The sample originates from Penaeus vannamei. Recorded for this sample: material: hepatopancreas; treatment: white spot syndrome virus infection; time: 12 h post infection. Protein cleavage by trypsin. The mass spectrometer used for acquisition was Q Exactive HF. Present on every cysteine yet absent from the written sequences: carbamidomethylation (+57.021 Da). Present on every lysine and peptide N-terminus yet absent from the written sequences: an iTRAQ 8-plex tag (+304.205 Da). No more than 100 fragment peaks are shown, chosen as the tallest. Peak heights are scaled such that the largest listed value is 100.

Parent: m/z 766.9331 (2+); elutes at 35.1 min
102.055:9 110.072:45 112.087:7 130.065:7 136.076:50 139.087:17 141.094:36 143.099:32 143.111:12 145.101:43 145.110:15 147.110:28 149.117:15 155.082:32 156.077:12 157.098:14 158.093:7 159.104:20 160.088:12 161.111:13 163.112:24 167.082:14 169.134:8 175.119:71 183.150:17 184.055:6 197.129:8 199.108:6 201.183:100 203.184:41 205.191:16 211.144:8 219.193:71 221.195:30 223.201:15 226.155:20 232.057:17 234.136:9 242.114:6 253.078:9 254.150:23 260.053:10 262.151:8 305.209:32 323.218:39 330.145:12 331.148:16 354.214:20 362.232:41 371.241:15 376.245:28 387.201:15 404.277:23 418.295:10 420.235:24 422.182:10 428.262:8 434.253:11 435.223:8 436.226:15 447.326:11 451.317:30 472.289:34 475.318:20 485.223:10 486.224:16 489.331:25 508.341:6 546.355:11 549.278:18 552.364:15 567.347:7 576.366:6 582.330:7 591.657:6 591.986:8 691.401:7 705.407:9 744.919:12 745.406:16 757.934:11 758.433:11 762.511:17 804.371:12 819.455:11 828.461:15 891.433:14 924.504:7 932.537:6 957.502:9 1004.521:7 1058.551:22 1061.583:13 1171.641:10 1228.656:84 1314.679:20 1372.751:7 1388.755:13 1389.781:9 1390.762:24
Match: GLTENLETPVR
Certainty: 0.99
Formula: C59[13C]7H113N18[15N]O22 | Calculated monoisotopic mass: 1531.8513 Da | Matched intensity: 19% | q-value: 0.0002 | Precursor neutral mass: 1531.852 Da | Order taken from the database: P9-V10
Fragment annotation: y1 175.119; y3 371.241; y4 472.289; y7 828.461; y8 957.502; y9 1058.551; y10 1171.641; b1 362.232; b2 475.318; b3 576.366; b4 705.407; b5 819.455; b6 932.537; b7 1061.583; y1-NH3 158.093; y3-NH3 354.214; a2 447.326; p-H2O++ 757.934; E immonium 102.055; R-NH3 immonium 112.087; p-H2O++ iso1 758.433